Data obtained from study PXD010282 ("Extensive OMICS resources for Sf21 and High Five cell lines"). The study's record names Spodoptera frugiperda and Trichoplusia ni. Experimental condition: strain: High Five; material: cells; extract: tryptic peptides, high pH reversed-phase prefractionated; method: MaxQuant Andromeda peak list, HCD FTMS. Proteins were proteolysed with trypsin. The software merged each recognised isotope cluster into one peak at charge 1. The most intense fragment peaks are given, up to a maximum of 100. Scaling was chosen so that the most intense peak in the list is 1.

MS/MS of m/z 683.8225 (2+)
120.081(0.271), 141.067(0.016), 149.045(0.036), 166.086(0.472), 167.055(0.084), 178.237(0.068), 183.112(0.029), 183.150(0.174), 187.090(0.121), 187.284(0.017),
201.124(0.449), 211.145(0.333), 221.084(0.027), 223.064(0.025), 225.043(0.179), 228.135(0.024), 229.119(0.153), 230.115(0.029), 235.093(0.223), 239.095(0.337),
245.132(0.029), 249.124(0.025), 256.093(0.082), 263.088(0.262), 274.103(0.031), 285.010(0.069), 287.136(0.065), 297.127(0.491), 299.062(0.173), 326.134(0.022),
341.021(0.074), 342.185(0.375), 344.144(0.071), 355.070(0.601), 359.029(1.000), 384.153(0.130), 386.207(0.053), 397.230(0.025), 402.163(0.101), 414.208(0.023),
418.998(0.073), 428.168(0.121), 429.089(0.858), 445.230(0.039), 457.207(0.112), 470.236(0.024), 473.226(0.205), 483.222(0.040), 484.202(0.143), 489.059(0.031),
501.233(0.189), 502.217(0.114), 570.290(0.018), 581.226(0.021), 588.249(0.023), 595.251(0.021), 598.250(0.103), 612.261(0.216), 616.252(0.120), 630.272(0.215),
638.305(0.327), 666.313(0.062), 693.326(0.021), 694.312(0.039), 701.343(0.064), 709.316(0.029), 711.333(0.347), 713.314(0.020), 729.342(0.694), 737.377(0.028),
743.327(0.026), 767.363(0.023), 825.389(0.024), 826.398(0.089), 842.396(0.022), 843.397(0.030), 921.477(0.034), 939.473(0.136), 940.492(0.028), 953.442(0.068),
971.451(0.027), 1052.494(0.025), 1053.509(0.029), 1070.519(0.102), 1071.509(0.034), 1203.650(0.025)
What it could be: {"DIDGTQVPIMMF": "99%"}
Chemical formula: C60H95N13O19S2 | Calculated mass: 1365.6309 Da | Precursor mass error: -0.3 ppm | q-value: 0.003 | Measured neutral mass: 1365.630 Da | Termini: one end was not made by the enzyme | Order taken from the database: D1-I2, G4-T5
Assigned peaks: y1 at 166.086, y2 at 297.127, y3 at 428.168, y5 at 638.305, y6 at 737.377, b2 at 229.119, b3 at 344.144, b5 at 502.217, b6 at 630.272, b7 at 729.342, b8 at 826.398, b9 at 939.473, b10 at 1070.519, b3-H2O at 326.134, b5-H2O at 484.202, b6-H2O at 612.261, b7-H2O at 711.333, b9-H2O at 921.477, a2 at 201.124, a7 at 701.343, internal DGT-H2O at 256.093, internal DGT at 274.103, internal GTQ at 287.136, internal PIM at 342.185, internal GTQV at 386.207, internal DGTQ at 402.163, internal PIMM at 473.226, immonium F at 120.081